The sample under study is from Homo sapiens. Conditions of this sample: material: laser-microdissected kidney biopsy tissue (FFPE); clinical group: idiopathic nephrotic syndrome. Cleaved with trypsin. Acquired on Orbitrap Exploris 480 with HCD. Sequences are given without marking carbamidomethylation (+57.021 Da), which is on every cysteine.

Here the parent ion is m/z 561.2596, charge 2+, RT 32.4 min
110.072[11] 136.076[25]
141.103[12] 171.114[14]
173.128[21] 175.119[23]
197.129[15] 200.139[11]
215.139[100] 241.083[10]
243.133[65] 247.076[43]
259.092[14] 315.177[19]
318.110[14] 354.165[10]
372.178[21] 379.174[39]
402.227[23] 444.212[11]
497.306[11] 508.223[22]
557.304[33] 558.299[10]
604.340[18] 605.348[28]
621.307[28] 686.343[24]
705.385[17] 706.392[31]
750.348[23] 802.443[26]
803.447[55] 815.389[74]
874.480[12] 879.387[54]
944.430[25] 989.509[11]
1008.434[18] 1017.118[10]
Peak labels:
- 175.119: y1
- 215.139: a2
- 243.133: b2
- 315.177: y3-CH4SO
- 354.165: b3-H2O
- 372.178: b3
- 379.174: y3
- 508.223: y4
- 557.304: y5-CH4SO
- 621.307: y5
- 750.348: y6
- 815.389: y7-CH4SO
- 879.387: y7
- 944.430: y8-CH4SO
- 1008.434: y8
Peptide: LEEELEGM(ox)R (near certain, 99%)
Modifications: oxidation on M8
Chemical formula: C45H76N12O19S
Monoisotopic mass: 1120.5070 Da
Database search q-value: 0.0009
Taxon: Homo sapiens